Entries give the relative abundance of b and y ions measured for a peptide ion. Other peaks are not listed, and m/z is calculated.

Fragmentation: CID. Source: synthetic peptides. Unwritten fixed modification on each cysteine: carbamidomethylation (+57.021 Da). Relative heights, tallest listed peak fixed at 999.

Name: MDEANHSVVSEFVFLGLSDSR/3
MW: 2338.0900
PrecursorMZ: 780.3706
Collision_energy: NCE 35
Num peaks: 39
232.609 10 y_4(2+)
247.075 20 b_2
262.151 160 y_2
374.203 20 y_7(2+)
377.178 320 y_3
447.154 30 b_4
447.738 40 y_8(2+)
464.210 350 y_4
492.216 20 b_9(2+)
561.197 40 b_5
570.806 20 y_10(2+)
577.294 270 y_5
600.253 60 b_11(2+)
634.315 909 y_6
635.327 260 y_11(2+)
673.788 130 b_12(2+)
678.843 230 y_12(2+)
698.256 50 b_6
723.322 270 b_13(2+)
728.378 10 y_13(2+)
747.400 160 y_7
785.288 20 b_7
796.856 40 b_14(2+)
853.398 739 b_15(2+)
881.909 519 b_16(2+)
884.357 20 b_8
889.957 30 y_16(2+)
894.468 190 y_8
938.451 529 b_17(2+)
981.967 999 b_18(2+)
983.425 290 b_9
993.536 140 y_9
1039.480 280 b_19(2+)
1082.996 70 b_20(2+)
1104.532 10 y_20(2+)
1140.605 20 y_10
1199.500 20 b_11
1445.637 40 b_13
1592.705 20 b_14

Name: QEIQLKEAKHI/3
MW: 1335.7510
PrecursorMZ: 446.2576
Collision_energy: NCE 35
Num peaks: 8
234.650 333 y_4(2+)
269.161 999 y_2
419.761 666 y_7(2+)
483.790 666 y_8(2+)
534.806 333 b_9(2+)
540.332 999 y_9(2+)
603.336 999 b_10(2+)
612.335 666 b_5

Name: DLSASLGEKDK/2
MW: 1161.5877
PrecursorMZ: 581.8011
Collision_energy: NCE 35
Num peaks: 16
229.118 133 b_2
262.140 67 y_2
316.150 67 b_3
388.711 67 y_7(2+)
390.235 133 y_3
424.230 67 y_8(2+)
467.746 699 y_9(2+)
474.219 33 b_5
519.277 100 y_4
524.288 999 y_10(2+)
576.299 133 y_5
689.383 233 y_6
776.415 466 y_7
847.452 300 y_8
934.484 533 y_9
1016.490 133 b_10

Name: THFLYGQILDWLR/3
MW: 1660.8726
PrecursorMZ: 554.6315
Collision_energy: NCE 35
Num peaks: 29
175.119 60 y_1
237.645 20 y_3(2+)
250.137 30 b_4(2+)
288.203 70 y_2
295.158 40 y_4(2+)
351.700 260 y_5(2+)
360.179 30 b_6(2+)
386.182 10 b_3
408.242 130 y_6(2+)
424.208 180 b_7(2+)
472.272 90 y_7(2+)
474.282 230 y_3
480.751 989 b_8(2+)
499.266 50 b_4
500.782 40 y_8(2+)
537.293 999 b_9(2+)
582.314 50 y_9(2+)
589.309 799 y_4
594.806 210 b_10(2+)
662.330 80 b_5
687.846 120 b_11(2+)
702.393 809 y_5
712.390 30 y_11(2+)
719.351 30 b_6
744.388 190 b_12(2+)
815.477 170 y_6
847.410 350 b_7
943.536 10 y_7
960.494 240 b_8

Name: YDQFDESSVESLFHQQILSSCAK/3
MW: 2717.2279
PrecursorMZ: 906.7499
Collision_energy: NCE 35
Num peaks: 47
276.626 21 y_5(2+)
279.098 31 b_2
333.168 21 y_6(2+)
378.181 31 y_3
389.710 42 y_7(2+)
407.156 94 b_3
453.739 31 y_8(2+)
465.213 21 y_4
517.769 21 y_9(2+)
552.245 62 y_5
554.225 94 b_4
586.298 104 y_10(2+)
659.832 83 y_11(2+)
665.329 114 y_6
669.251 83 b_5
716.374 135 y_12(2+)
759.890 260 y_13(2+)
778.413 83 y_7
798.294 114 b_6
824.412 333 y_14(2+)
842.860 343 b_14(2+)
873.946 302 y_15(2+)
885.326 281 b_7
917.462 270 y_16(2+)
960.978 572 y_17(2+)
970.919 73 b_16(2+)
972.358 62 b_8
1025.499 395 y_18(2+)
1027.461 104 b_17(2+)
1034.530 104 y_9
1071.427 42 b_9
1083.013 999 y_19(2+)
1084.003 177 b_18(2+)
1127.519 62 b_19(2+)
1156.547 895 y_20(2+)
1171.035 42 b_20(2+)
1171.589 73 y_10
1200.469 42 b_10
1220.576 219 y_21(2+)
1251.050 31 b_21(2+)
1278.090 229 y_22(2+)
1286.568 83 b_22(2+)
1287.501 31 b_11
1318.657 21 y_11
1400.585 10 b_12
1518.773 10 y_13
1547.654 10 b_13

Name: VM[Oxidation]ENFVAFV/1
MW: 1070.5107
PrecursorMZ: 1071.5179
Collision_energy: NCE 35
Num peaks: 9
376.154 11 b_3
490.197 42 b_4
637.265 202 b_5
696.372 11 y_6
736.333 457 b_6
807.371 500 b_7
825.414 53 y_7
954.439 999 b_8
972.450 42 y_8

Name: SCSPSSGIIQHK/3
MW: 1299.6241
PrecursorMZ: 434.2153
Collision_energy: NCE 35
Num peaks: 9
248.070 110 b_2
335.102 20 b_3
391.730 10 y_7(2+)
412.230 20 y_3
483.772 120 y_9(2+)
519.187 40 b_5
525.314 30 y_4
527.288 999 y_10(2+)
607.303 30 y_11(2+)

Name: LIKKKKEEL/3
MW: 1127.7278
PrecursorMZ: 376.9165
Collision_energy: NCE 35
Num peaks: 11
132.102 40 y_1
227.175 40 b_2
242.186 10 b_4(2+)
323.692 20 y_5(2+)
387.740 20 y_6(2+)
434.803 10 b_7(2+)
451.787 579 y_7(2+)
499.324 180 b_8(2+)
508.329 999 y_8(2+)
518.282 10 y_4
774.472 40 y_6

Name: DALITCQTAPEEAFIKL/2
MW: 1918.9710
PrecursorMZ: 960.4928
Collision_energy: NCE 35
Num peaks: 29
300.155 50 b_3
373.281 50 y_3
413.239 60 b_4
514.287 40 b_5
520.349 130 y_4
591.386 90 y_5
674.318 40 b_6
703.853 20 y_12(2+)
720.429 60 y_6
754.377 70 y_13(2+)
802.376 100 b_7
810.919 180 y_14(2+)
849.472 30 y_7
867.461 110 y_15(2+)
894.945 60 b_16(2+)
903.424 230 b_8
946.524 999 y_8
974.461 260 b_9
1017.562 430 y_9
1118.609 220 y_10
1200.557 30 b_11
1246.668 110 y_11
1329.599 50 b_12
1400.636 140 b_13
1406.698 130 y_12
1507.746 300 y_13
1547.705 120 b_14
1620.830 20 y_14
1660.789 320 b_15

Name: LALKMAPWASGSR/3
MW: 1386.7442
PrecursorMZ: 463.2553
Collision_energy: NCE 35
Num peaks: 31
175.119 10 y_1
185.128 190 b_2
203.606 30 y_4(2+)
239.124 120 y_5(2+)
262.151 40 y_2
279.178 20 b_5(2+)
298.213 30 b_3
314.696 20 b_6(2+)
319.172 360 y_3
332.164 20 y_6(2+)
363.223 160 b_7(2+)
380.690 360 y_7(2+)
406.204 999 y_4
416.209 50 y_8(2+)
426.307 60 b_4
456.262 20 b_8(2+)
477.242 589 y_5
481.729 30 y_9(2+)
491.781 569 b_9(2+)
535.297 300 b_10(2+)
545.777 70 y_10(2+)
557.348 60 b_5
563.807 20 b_11(2+)
602.319 849 y_11(2+)
628.385 370 b_6
637.837 220 y_12(2+)
663.321 70 y_6
725.438 70 b_7
760.374 10 y_7
911.517 130 b_8
982.554 10 b_9